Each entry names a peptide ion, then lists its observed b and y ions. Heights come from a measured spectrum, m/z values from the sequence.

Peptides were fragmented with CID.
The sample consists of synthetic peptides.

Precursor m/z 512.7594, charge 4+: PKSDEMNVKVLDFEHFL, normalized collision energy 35
pic 214.611 / 10 <b4++>
pic 226.155 / 4 <b2>
pic 279.170 / 9 <y2>
pic 313.187 / 4 <b3>
pic 344.652 / 19 <b6++>
pic 346.674 / 24 <y5++>
pic 376.862 / 3 <b10+++>
pic 383.210 / 4 <y9+++>
pic 401.674 / 7 <b7++>
pic 404.187 / 7 <y6++>
pic 414.557 / 13 <b11+++>
pic 416.229 / 13 <y3>
pic 428.214 / 12 <b4>
pic 451.208 / 13 <b8++>
pic 452.899 / 45 <b12+++>
pic 454.247 / 6 <y11+++>
pic 460.729 / 13 <y7++>
pic 497.927 / 27 <y12+++>
pic 501.922 / 7 <b13+++>
pic 540.941 / 4 <y13+++>
pic 545.272 / 19 <y4>
pic 557.257 / 13 <b5>
pic 564.790 / 12 <b10++>
pic 574.311 / 15 <y9++>
pic 579.284 / 4 <y14+++>
pic 590.622 / 64 <b15+++>
pic 608.294 / 9 <y15+++>
pic 621.332 / 12 <b11++>
pic 623.845 / 19 <y10++>
pic 639.645 / 42 <b16+++>
pic 650.992 / 10 <y16+++>
pic 678.845 / 25 <b12++>
pic 680.867 / 100 <y11++>
pic 688.297 / 6 <b6>
pic 692.340 / 27 <y5>
pic 746.387 / 16 <y12++>
pic 752.379 / 3 <b13++>
pic 802.340 / 9 <b7>
pic 807.367 / 22 <y6>
pic 810.908 / 4 <y13++>
pic 816.901 / 12 <b14++>
pic 885.430 / 3 <b15++>
pic 901.408 / 4 <b8>
pic 911.938 / 3 <y15++>
pic 920.451 / 4 <y7>
pic 1019.520 / 3 <y8>

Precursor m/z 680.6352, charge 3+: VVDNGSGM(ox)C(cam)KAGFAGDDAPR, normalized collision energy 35
pic 199.144 / 1 <b2>
pic 272.172 / 2 <y2>
pic 314.171 / 2 <b3>
pic 343.209 / 5 <y3>
pic 424.698 / 2 <y8++>
pic 428.214 / 2 <b4>
pic 458.236 / 4 <y4>
pic 552.775 / 1 <y11++>
pic 568.247 / 4 <b11++>
pic 572.267 / 1 <b6>
pic 573.263 / 4 <y5>
pic 596.758 / 4 <b12++>
pic 629.289 / 2 <b7>
pic 630.284 / 31 <y6>
pic 632.791 / 5 <y12++>
pic 670.292 / 1 <b13++>
pic 701.321 / 19 <y7>
pic 706.308 / 13 <y13++>
pic 734.819 / 14 <y14++>
pic 778.335 / 10 <y15++>
pic 791.835 / 4 <b16++>
pic 806.846 / 16 <y16++>
pic 848.390 / 5 <y8>
pic 849.348 / 7 <b17++>
pic 863.867 / 21 <y17++>
pic 884.867 / 2 <b18++>
pic 905.411 / 9 <y9>
pic 921.381 / 100 <y18++>
pic 970.915 / 4 <y19++>
pic 976.448 / 7 <y10>
pic 1192.509 / 1 <b12>

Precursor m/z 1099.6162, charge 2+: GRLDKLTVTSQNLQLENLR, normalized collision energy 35
pic 327.214 / 1 <b3>
pic 402.246 / 10 <y3>
pic 442.241 / 64 <b4>
pic 531.289 / 3 <y4>
pic 536.311 / 1 <b10++>
pic 570.336 / 8 <b5>
pic 644.373 / 6 <y5>
pic 683.420 / 4 <b6>
pic 713.904 / 1 <b13++>
pic 772.431 / 6 <y6>
pic 777.934 / 2 <b14++>
pic 784.468 / 3 <b7>
pic 834.476 / 2 <b15++>
pic 878.999 / 4 <y15++>
pic 883.536 / 10 <b8>
pic 885.515 / 9 <y7>
pic 898.997 / 1 <b16++>
pic 936.513 / 2 <y16++>
pic 956.018 / 5 <b17++>
pic 984.584 / 6 <b9>
pic 993.055 / 2 <y17++>
pic 999.558 / 11 <y8>
pic 1012.560 / 6 <b18++>
pic 1071.616 / 7 <b10>
pic 1127.617 / 6 <y9>
pic 1199.674 / 6 <b11>
pic 1214.649 / 15 <y10>
pic 1313.717 / 8 <b12>
pic 1315.696 / 37 <y11>
pic 1414.765 / 18 <y12>
pic 1426.801 / 7 <b13>
pic 1515.812 / 33 <y13>
pic 1554.860 / 8 <b14>
pic 1628.897 / 20 <y14>
pic 1667.944 / 4 <b15>
pic 1756.992 / 100 <y15>
pic 1796.986 / 19 <b16>
pic 1872.019 / 5 <y16>
pic 1911.029 / 9 <b17>
pic 1985.103 / 5 <y17>

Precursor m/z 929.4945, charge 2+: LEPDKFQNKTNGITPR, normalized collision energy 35
pic 373.219 / 3 <y3>
pic 543.325 / 2 <y5>
pic 638.344 / 1 <y11++>
pic 657.368 / 3 <y6>
pic 702.391 / 20 <y12++>
pic 730.377 / 4 <b6>
pic 758.416 / 8 <y7>
pic 759.905 / 2 <y13++>
pic 808.431 / 100 <y14++>
pic 858.436 / 3 <b7>
pic 872.952 / 2 <y15++>
pic 886.510 / 3 <y8>
pic 1000.553 / 6 <y9>
pic 1100.573 / 1 <b9>
pic 1128.612 / 8 <y10>
pic 1275.680 / 11 <y11>
pic 1485.770 / 3 <b13>
pic 1586.817 / 2 <b14>
pic 1615.855 / 1 <y14>

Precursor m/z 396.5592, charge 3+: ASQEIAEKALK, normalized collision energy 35
pic 130.602 / 5 <y2++>
pic 147.113 / 1 <y1>
pic 159.076 / 16 <b2>
pic 294.689 / 1 <y5++>
pic 330.208 / 5 <y6++>
pic 331.234 / 2 <y3>
pic 386.750 / 9 <y7++>
pic 416.178 / 1 <b4>
pic 451.271 / 29 <y8++>
pic 515.301 / 100 <y9++>
pic 529.262 / 1 <b5>
pic 558.817 / 48 <y10++>
pic 659.409 / 2 <y6>

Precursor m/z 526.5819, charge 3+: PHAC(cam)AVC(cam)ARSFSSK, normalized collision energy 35
pic 234.145 / 1 <y2>
pic 235.119 / 22 <b2>
pic 306.156 / 2 <b3>
pic 434.184 / 1 <b8++>
pic 466.187 / 1 <b4>
pic 468.245 / 2 <y4>
pic 471.727 / 3 <y8++>
pic 512.234 / 5 <b9++>
pic 521.261 / 11 <y9++>
pic 537.224 / 2 <b5>
pic 555.277 / 2 <y5>
pic 556.779 / 4 <y10++>
pic 629.284 / 3 <b11++>
pic 636.292 / 12 <b6>
pic 672.800 / 100 <b12++>
pic 711.378 / 1 <y6>
pic 716.316 / 10 <b13++>
pic 740.843 / 13 <y13++>
pic 867.360 / 1 <b8>
pic 942.446 / 2 <y8>

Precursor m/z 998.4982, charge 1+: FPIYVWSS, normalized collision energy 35
pic 358.213 / 4 <b3>
pic 379.161 / 3 <y3>
pic 478.230 / 3 <y4>
pic 521.276 / 17 <b4>
pic 620.344 / 55 <b5>
pic 641.293 / 10 <y5>
pic 806.424 / 100 <b6>
pic 851.430 / 8 <y7>
pic 893.456 / 23 <b7>

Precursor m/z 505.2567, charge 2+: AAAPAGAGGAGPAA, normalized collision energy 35
pic 214.119 / 27 <b3>
pic 258.145 / 24 <y3>
pic 311.171 / 3 <b4>
pic 315.166 / 30 <y4>
pic 382.208 / 16 <b5>
pic 386.203 / 15 <y5>
pic 439.230 / 49 <b6>
pic 443.225 / 15 <y6>
pic 500.246 / 4 <y7>
pic 510.267 / 14 <b7>
pic 567.289 / 9 <b8>
pic 571.283 / 14 <y8>
pic 624.310 / 9 <b9>
pic 628.305 / 19 <y9>
pic 695.347 / 19 <b10>
pic 699.342 / 3 <y10>
pic 752.369 / 7 <b11>
pic 796.395 / 100 <y11>
pic 920.458 / 2 <b13>

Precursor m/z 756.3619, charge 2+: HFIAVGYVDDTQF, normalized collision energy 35
pic 285.135 / 5 <b2>
pic 294.145 / 9 <y2>
pic 395.193 / 5 <y3>
pic 398.219 / 11 <b3>
pic 469.256 / 21 <b4>
pic 501.756 / 2 <b9++>
pic 510.219 / 2 <y4>
pic 559.269 / 13 <b10++>
pic 568.324 / 57 <b5>
pic 609.793 / 71 <b11++>
pic 625.346 / 42 <b6>
pic 673.822 / 94 <b12++>
pic 724.315 / 100 <y6>
pic 788.409 / 65 <b7>
pic 887.378 / 69 <y7>
pic 944.400 / 77 <y8>
pic 1002.504 / 26 <b9>
pic 1043.468 / 27 <y9>
pic 1114.505 / 20 <y10>
pic 1117.531 / 19 <b10>
pic 1218.579 / 26 <b11>
pic 1227.589 / 2 <y11>
pic 1346.638 / 4 <b12>

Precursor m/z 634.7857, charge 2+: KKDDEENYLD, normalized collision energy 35
pic 247.129 / 5 <y2>
pic 372.224 / 3 <b3>
pic 373.172 / 1 <b6++>
pic 410.192 / 1 <y3>
pic 430.193 / 1 <b7++>
pic 487.251 / 11 <b4>
pic 511.725 / 15 <b8++>
pic 524.235 / 2 <y4>
pic 568.267 / 100 <b9++>
pic 616.294 / 18 <b5>
pic 745.336 / 9 <b6>
pic 782.320 / 4 <y6>
pic 859.379 / 8 <b7>
pic 897.347 / 2 <y7>
pic 1012.374 / 1 <y8>
pic 1022.443 / 18 <b8>
pic 1140.469 / 3 <y9>

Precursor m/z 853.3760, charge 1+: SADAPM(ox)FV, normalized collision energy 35
pic 412.190 / 1 <y3>
pic 509.243 / 100 <y4>
pic 580.280 / 9 <y5>
pic 589.229 / 8 <b6>
pic 695.307 / 7 <y6>
pic 736.297 / 35 <b7>
pic 766.344 / 1 <y7>

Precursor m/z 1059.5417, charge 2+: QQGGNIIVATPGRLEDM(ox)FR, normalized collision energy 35
pic 469.223 / 100 <y3>
pic 584.250 / 14 <y4>
pic 931.483 / 43 <y17++>
pic 995.512 / 43 <y18++>
pic 1534.834 / 14 <b15>
pic 1633.873 / 71 <y14>
pic 1649.861 / 100 <b16>